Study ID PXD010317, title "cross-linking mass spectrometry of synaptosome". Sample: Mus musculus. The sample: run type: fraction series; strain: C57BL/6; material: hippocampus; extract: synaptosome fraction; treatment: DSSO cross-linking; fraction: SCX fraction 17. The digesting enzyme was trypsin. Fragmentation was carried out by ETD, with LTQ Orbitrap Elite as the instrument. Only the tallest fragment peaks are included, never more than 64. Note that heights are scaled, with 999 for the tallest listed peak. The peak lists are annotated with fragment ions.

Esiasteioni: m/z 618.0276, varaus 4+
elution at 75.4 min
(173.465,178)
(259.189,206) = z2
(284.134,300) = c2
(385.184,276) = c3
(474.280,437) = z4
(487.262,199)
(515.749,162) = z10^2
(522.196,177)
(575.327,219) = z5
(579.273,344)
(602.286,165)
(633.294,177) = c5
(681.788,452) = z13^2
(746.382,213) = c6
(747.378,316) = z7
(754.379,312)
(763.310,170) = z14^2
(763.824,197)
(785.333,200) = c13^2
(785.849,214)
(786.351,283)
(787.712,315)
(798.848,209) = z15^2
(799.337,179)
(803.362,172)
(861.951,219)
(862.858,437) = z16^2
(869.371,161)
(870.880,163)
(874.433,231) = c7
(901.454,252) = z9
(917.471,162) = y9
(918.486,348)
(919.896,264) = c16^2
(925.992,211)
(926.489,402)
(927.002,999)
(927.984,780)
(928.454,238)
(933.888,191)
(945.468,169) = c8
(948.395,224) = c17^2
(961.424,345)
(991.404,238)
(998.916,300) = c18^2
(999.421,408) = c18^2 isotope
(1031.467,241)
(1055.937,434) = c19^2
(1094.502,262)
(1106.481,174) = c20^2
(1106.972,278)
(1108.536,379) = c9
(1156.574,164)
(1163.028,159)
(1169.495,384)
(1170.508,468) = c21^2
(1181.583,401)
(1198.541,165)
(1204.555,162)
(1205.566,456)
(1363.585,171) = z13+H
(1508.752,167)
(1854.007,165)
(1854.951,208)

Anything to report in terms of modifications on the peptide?
Yes. To be listed: carbamidomethylation on C11.

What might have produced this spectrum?
EHTFTIQAYDC[Carbamidomethyl]GEGPDGTNTKK (confidence 0.99)

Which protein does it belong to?
Calsyntenin-3 (Clstn3, Q99JH7), residues 104 to 125.